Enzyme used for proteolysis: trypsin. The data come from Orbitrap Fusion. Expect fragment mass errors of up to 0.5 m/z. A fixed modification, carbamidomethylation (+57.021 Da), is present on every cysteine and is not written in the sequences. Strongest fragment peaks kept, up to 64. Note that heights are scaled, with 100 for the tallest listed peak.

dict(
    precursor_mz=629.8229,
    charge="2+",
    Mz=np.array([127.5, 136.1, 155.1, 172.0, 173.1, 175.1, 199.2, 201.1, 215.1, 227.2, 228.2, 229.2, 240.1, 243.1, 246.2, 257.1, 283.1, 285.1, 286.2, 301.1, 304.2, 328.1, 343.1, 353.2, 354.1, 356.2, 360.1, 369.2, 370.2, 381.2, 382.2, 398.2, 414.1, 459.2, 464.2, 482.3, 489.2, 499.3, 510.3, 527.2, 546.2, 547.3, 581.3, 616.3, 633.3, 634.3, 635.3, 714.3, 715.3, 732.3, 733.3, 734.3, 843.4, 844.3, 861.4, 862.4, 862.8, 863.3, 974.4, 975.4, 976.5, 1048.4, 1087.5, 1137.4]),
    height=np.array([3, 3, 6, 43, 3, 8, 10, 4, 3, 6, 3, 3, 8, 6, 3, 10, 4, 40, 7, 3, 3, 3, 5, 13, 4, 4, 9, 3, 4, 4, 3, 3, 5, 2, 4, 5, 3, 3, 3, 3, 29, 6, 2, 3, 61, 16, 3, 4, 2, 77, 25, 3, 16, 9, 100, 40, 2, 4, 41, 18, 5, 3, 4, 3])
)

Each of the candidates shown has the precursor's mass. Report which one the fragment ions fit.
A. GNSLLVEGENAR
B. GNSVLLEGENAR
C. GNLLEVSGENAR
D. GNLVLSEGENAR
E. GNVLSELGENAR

C fits best. How many b and y ions match? 7 for A, 7 for B, 14 for C, 9 for D and 7 for E.

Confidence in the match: 0.99
Explained peaks:
175.1 y1
246.2 y2
360.1 y3
489.2 y4
546.2 y5
633.3 y6
732.3 y7
861.4 y8
974.4 y9
1087.5 y10
172.0 b2
285.1 b3
398.2 b4
527.2 b5
229.2 y2-NH3
343.1 y3-NH3
616.3 y6-NH3
714.3 y7-H2O
843.4 y8-H2O
155.1 b2-NH3
381.2 b4-NH3
510.3 b5-NH3
257.1 a3
370.2 a4
499.3 a5
547.3 y5 M+1
634.3 y6 M+1
733.3 y7 M+1
862.4 y8 M+1
975.4 y9 M+1